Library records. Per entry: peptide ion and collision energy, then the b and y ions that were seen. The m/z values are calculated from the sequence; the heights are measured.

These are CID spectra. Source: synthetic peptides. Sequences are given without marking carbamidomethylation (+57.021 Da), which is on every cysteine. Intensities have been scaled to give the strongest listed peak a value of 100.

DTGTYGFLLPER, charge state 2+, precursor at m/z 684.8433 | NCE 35
217.082;0.75 = b2
274.103;0.23 = b3
304.162;0.86 = y2
375.151;6.72 = b4
387.729;0.27 = y6^2+
401.214;100.00 = y3
416.240;0.50 = y7^2+
514.298;48.73 = y4
538.214;12.81 = b5
548.295;0.94 = y9^2+
576.806;11.03 = y10^2+
595.236;4.81 = b6
627.330;25.68 = y11^2+
627.382;25.68 = y5
742.304;11.34 = b7
774.451;8.28 = y6
831.472;35.45 = y7
855.388;28.83 = b8
968.472;64.99 = b9
994.536;17.61 = y8
1065.525;0.34 = b10
1095.583;1.76 = y9
1152.605;2.97 = y10
1194.568;2.08 = b11

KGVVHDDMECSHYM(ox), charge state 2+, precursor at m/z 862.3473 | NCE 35
285.192;1.94 = b3
329.117;7.21 = y2
376.190;0.38 = b7^2+
384.261;6.54 = b4
466.175;5.96 = y3
487.164;0.37 = y7^2+
521.319;9.56 = b5
553.208;4.46 = y4
586.247;1.48 = b10^2+
602.191;0.49 = y9^2+
629.763;2.04 = b11^2+
636.346;18.82 = b6
670.721;4.92 = y10^2+
698.293;41.48 = b12^2+
713.238;10.52 = y5
720.255;5.68 = y11^2+
751.373;17.72 = b7
769.789;5.92 = y12^2+
779.824;100.00 = b13^2+
798.300;56.20 = y13^2+
842.281;4.80 = y6
882.414;4.49 = b8
973.321;17.58 = y7
1011.456;13.37 = b9
1088.348;16.74 = y8
1171.487;6.94 = b10
1203.375;15.03 = y9
1258.519;10.38 = b11
1340.434;16.88 = y10
1395.578;14.51 = b12
1439.502;4.54 = y11
1538.571;0.36 = y12
1558.641;0.87 = b13
1595.592;1.07 = y13

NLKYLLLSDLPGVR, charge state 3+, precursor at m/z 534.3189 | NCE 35
166.108;0.04 = y3^2+
175.119;1.36 = y1
214.634;6.90 = y4^2+
228.134;3.49 = b2
260.150;0.05 = b4^2+
271.176;2.55 = y5^2+
274.187;0.55 = y2
328.690;0.31 = y6^2+
331.209;3.91 = y3
356.229;1.68 = b3
372.206;12.48 = y7^2+
373.234;4.52 = b6^2+
428.262;100.00 = y4
429.776;47.41 = b7^2+
473.292;12.24 = b8^2+
485.290;1.54 = y9^2+
519.293;1.73 = b4
541.346;10.19 = y5
587.348;74.22 = b10^2+
623.364;0.64 = y11^2+
632.377;5.84 = b5
635.874;2.89 = b11^2+
656.373;16.50 = y6
664.385;0.84 = b12^2+
687.411;5.89 = y12^2+
713.919;7.01 = b13^2+
743.405;23.40 = y7
745.461;23.85 = b6
856.489;2.72 = y8
858.545;10.55 = b7
945.577;0.56 = b8
969.573;0.06 = y9
1060.604;12.84 = b9
1173.688;2.16 = b10

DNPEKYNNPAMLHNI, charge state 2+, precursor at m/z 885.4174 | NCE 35
327.130;0.63 = b3
383.204;15.48 = y3
398.213;0.29 = y7^2+
431.190;0.32 = b7^2+
455.234;0.46 = y8^2+
456.173;3.58 = b4
488.212;0.04 = b8^2+
496.288;9.67 = y4
512.256;0.19 = y9^2+
572.257;2.38 = b10^2+
584.267;3.16 = b5
627.328;9.28 = y5
637.777;1.61 = b11^2+
657.835;6.05 = y11^2+
694.319;1.50 = b12^2+
698.365;3.95 = y6
722.356;2.26 = y12^2+
747.331;9.92 = b6
762.849;50.88 = b13^2+
770.882;92.38 = y13^2+
795.418;45.92 = y7
819.870;68.46 = b14^2+
827.904;100.00 = y14^2+
861.374;8.08 = b7
909.461;9.52 = y8
975.417;19.23 = b8
1023.504;16.36 = y9
1072.469;1.29 = b9
1143.506;5.87 = b10
1186.567;30.79 = y10
1274.547;11.16 = b11
1314.662;8.45 = y11
1387.631;22.46 = b12
1443.705;1.35 = y12
1524.690;1.77 = b13
1540.758;1.24 = y13
1638.733;0.11 = b14

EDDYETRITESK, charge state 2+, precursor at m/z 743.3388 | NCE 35
234.145;16.60 = y2
245.077;0.44 = b2
360.104;2.60 = b3
363.187;3.23 = y3
367.214;0.35 = y6^2+
417.738;3.27 = y7^2+
455.183;0.45 = b7^2+
464.235;9.12 = y4
482.259;1.47 = y8^2+
511.725;0.35 = b8^2+
523.167;1.24 = b4
562.249;0.46 = b9^2+
563.791;52.05 = y9^2+
577.319;5.49 = y5
621.304;100.00 = y10^2+
626.770;0.91 = b10^2+
652.210;3.12 = b5
670.286;3.14 = b11^2+
678.818;19.86 = y11^2+
733.420;9.41 = y6
753.257;0.17 = b6
834.468;18.70 = y7
909.358;7.38 = b7
963.511;11.35 = y8
1022.443;9.74 = b8
1123.490;10.59 = b9
1126.574;4.25 = y9
1241.601;1.83 = y10
1252.533;45.36 = b10
1339.565;11.63 = b11
1356.628;0.75 = y11

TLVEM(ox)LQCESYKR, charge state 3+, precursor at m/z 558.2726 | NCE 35
175.119;0.49 = y1
215.139;6.90 = b2
277.158;0.24 = y4^2+
303.214;0.28 = y2
314.207;1.44 = b3
421.695;1.08 = y6^2+
443.250;0.69 = b4
466.277;0.62 = y3
485.724;1.47 = y7^2+
542.266;1.88 = y8^2+
553.309;0.33 = y4
590.285;0.18 = b5
615.784;3.20 = y9^2+
680.305;23.46 = y10^2+
682.352;0.29 = y5
703.370;0.42 = b6
729.839;100.00 = y11^2+
749.849;0.24 = b12^2+
786.381;1.84 = y12^2+
831.428;0.28 = b7
842.383;0.54 = y6
970.441;0.40 = y7
991.459;0.03 = b8
1083.525;0.03 = y8
1120.501;0.02 = b9
1230.561;0.01 = y9
1370.597;0.01 = b11

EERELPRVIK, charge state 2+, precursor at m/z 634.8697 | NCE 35
259.092;2.36 = b2
260.197;1.95 = y2
329.164;0.57 = b5^2+
359.265;4.71 = y3
363.255;2.42 = y6^2+
415.194;6.38 = b3
455.741;23.45 = b7^2+
505.827;100.00 = y8^2+
515.366;0.83 = y4
544.236;12.94 = b4
561.817;78.17 = b9^2+
612.419;22.09 = y5
657.320;4.75 = b5
725.503;13.51 = y6
754.373;2.39 = b6
854.546;10.14 = y7
910.474;1.30 = b7
1009.543;0.60 = b8
1010.647;1.02 = y8
1122.627;1.20 = b9
1139.690;1.13 = y9

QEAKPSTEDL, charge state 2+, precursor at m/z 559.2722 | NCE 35
247.129;20.61 = y2
258.108;9.24 = b2
329.146;1.89 = b3
376.171;4.22 = y3
395.203;1.20 = y7^2+
430.722;9.25 = y8^2+
436.211;1.53 = b8^2+
457.241;4.35 = b4
477.219;5.85 = y4
493.725;77.78 = b9^2+
495.243;4.26 = y9^2+
641.325;0.44 = b6
661.304;100.00 = y6
742.373;3.92 = b7
789.399;14.65 = y7
860.436;22.30 = y8
871.416;6.35 = b8
986.443;2.56 = b9
989.479;3.32 = y9

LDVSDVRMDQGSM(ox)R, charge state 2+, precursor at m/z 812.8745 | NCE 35
322.154;0.20 = y2
328.187;0.53 = b3
393.211;0.08 = b7^2+
409.186;0.28 = y3
415.219;0.27 = b4
466.208;0.83 = y4
498.721;1.11 = y8^2+
516.245;56.30 = b9^2+
530.246;29.52 = b5
548.255;52.88 = y9^2+
580.274;0.25 = b10^2+
594.266;24.76 = y5
605.769;0.88 = y10^2+
629.314;1.28 = b6
649.285;1.06 = y11^2+
652.301;0.37 = b12^2+
698.819;100.00 = y12^2+
709.293;1.61 = y6
725.819;0.64 = b13^2+
756.333;1.51 = y13^2+
785.415;2.51 = b7
840.334;2.08 = y7
916.456;1.77 = b8
996.435;0.24 = y8
1031.483;56.45 = b9
1095.503;0.24 = y9
1159.541;2.28 = b10
1210.530;0.05 = y10
1216.563;1.34 = b11
1297.562;0.05 = y11
1303.595;1.18 = b12
1450.630;1.53 = b13

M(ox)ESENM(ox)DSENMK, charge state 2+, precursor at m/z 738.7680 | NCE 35
277.085;26.73 = b2
278.153;11.43 = y2
362.153;0.48 = y6^2+
364.117;9.41 = b3
392.196;17.54 = y3
435.670;1.49 = y7^2+
493.160;19.47 = b4
521.239;11.63 = y4
557.213;1.74 = y9^2+
600.729;24.46 = y10^2+
607.203;20.89 = b5
608.271;33.25 = y5
723.298;39.14 = y6
754.238;6.28 = b6
869.265;15.60 = b7
870.333;33.62 = y7
956.297;5.19 = b8
984.376;62.45 = y8
1085.340;10.97 = b9
1113.419;40.43 = y9
1199.383;13.56 = b10
1200.451;100.00 = y10
1329.493;1.37 = y11
1330.423;16.03 = b11

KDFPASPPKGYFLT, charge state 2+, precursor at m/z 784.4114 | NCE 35
233.150;1.51 = y2
244.129;5.27 = b2
372.190;0.12 = b7^2+
380.218;1.07 = y3
391.198;24.35 = b3
413.229;0.50 = y7^2+
484.764;0.24 = b9^2+
488.250;2.14 = b4
505.271;0.43 = y9^2+
513.274;0.91 = b10^2+
543.281;3.03 = y4
559.287;13.15 = b5
589.316;5.21 = y11^2+
594.806;4.32 = b11^2+
600.303;1.80 = y5
646.320;98.00 = b6
662.850;14.03 = y12^2+
668.340;15.81 = b12^2+
724.882;54.39 = b13^2+
728.398;3.36 = y6
743.372;6.54 = b7
825.451;6.99 = y7
840.425;2.01 = b8
922.503;100.00 = y8
968.520;18.60 = b9
1009.535;20.94 = y9
1025.542;3.43 = b10
1080.572;7.38 = y10
1177.625;50.15 = y11
1188.605;13.29 = b11
1324.694;15.72 = y12
1335.673;6.03 = b12
1439.721;9.95 = y13
1448.757;0.92 = b13

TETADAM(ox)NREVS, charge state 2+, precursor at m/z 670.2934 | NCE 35
205.118;1.57 = y2
231.098;7.71 = b2
332.145;4.06 = b3
334.161;1.26 = y3
403.182;2.17 = b4
490.262;3.69 = y4
503.717;3.50 = b9^2+
504.724;0.28 = y9^2+
518.209;5.30 = b5
555.248;20.35 = y10^2+
568.238;50.73 = b10^2+
589.246;1.71 = b6
604.305;45.61 = y5
617.772;100.00 = b11^2+
619.770;1.45 = y11^2+
736.282;2.08 = b7
751.340;5.87 = y6
822.377;11.01 = y7
850.325;2.03 = b8
937.404;11.92 = y8
1006.426;5.09 = b9
1008.441;6.71 = y9
1109.489;9.14 = y10
1135.468;14.44 = b10
1234.537;0.19 = b11

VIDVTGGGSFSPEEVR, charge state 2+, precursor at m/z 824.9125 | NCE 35
274.187;5.74 = y2
328.187;15.43 = b3
403.230;4.75 = y3
427.255;8.97 = b4
475.733;0.17 = y8^2+
504.243;0.27 = y9^2+
528.303;13.37 = b5
532.273;2.01 = y4
532.754;2.01 = y10^2+
561.265;0.99 = y11^2+
585.324;7.34 = b6
611.789;6.29 = y12^2+
629.325;100.00 = y5
642.346;9.55 = b7
699.367;13.70 = b8
716.357;97.80 = y6
718.836;13.34 = y14^2+
786.399;19.13 = b9
863.426;47.27 = y7
933.468;27.25 = b10
950.458;30.66 = y8
1007.479;31.30 = y9
1020.500;37.35 = b11
1064.501;38.70 = y10
1117.552;0.56 = b12
1121.522;81.40 = y11
1222.570;59.47 = y12
1246.595;3.28 = b13
1321.638;9.61 = y13
1375.638;5.65 = b14
1436.665;10.68 = y14
1474.706;9.56 = b15
1549.749;0.05 = y15